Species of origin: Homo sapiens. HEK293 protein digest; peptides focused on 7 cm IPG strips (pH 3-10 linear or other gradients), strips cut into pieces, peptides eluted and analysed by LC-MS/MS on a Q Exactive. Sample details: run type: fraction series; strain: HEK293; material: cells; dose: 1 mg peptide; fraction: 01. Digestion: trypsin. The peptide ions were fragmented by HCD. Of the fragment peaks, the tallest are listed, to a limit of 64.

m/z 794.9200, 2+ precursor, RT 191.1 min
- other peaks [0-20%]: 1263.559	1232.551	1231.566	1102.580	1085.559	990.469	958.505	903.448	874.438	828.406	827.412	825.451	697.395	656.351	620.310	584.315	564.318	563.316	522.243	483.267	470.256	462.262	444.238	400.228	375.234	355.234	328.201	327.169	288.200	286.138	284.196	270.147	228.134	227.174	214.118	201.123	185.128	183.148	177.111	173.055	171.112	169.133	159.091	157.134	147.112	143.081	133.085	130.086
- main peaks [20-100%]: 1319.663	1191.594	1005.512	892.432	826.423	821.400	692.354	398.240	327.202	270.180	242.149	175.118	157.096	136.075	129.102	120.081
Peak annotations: y1 +R (175.118), y2 +L (288.200), y3 +S (375.234), y4 +S (462.262), y5 +T (563.316), y6 +E (692.354), y7 +E (821.400), y8 +A (892.432), y9 +L (1005.512), y10 +W (1191.594), y12 +GA (1319.663), b1 +(carb)-I (157.096), b2 +L (270.180), b3 +G (327.202), b4 +A (398.240), b5 +W (584.315), b6 +L (697.395), y8-H2O (874.438), a1 (129.102), int(LA-CO) (157.134), int(LG) (171.112), int(LA) (185.128), int(SL) (201.123), int(LGA) (242.149), immonium W (159.091)
Interpretation: (carb)-ILGAWLAEETSSLR [99%]
PTMs: carbamylation on the N-terminus
Molecular formula: C70H113N19O23
Theoretical neutral mass: 1587.8257 Da
Precursor error: -0.1 ppm
Explained intensity: 66%
Bonds covered: 13 of 13
From protein: Neurochondrin (NCDN, Q9UBB6)
Residues: 398-411
Species: Homo sapiens
Observed mass: 1587.825 Da